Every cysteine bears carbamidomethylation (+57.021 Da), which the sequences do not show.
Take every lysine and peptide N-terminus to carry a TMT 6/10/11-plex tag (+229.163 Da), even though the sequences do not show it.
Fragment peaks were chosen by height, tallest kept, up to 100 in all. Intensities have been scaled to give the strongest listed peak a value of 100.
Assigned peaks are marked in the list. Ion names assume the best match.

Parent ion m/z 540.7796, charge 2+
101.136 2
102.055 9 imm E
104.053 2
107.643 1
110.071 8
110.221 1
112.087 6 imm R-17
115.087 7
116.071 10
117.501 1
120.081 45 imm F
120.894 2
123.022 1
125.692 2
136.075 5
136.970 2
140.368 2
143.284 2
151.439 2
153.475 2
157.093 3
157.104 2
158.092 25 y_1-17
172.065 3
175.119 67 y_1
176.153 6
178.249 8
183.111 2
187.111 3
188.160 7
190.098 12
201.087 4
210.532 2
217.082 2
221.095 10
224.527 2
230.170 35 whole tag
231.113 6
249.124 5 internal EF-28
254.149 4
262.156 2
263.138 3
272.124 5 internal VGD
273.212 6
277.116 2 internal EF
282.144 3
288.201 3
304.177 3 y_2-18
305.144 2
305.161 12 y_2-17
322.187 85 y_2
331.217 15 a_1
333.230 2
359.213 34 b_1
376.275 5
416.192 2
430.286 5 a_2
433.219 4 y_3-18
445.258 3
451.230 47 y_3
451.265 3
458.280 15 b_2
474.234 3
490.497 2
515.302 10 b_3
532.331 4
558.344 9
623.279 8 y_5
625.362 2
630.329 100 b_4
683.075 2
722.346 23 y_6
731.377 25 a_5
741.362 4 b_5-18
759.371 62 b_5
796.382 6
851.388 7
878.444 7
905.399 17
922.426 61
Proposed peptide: EVGDEFR
Conf.: 99%
Competing matches: none
Modifications: only the fixed ones
Theoretical neutral mass: 1079.5450 Da
Share of listed intensity explained: 70%
Bond coverage: 6 of 6
Observed mass: 1079.545 Da

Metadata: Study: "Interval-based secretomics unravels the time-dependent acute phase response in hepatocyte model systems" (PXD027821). The sample derives from Homo sapiens. Sample details: material: secretome (cell culture supernatant). The digestion used trypsin. The data come from Q Exactive.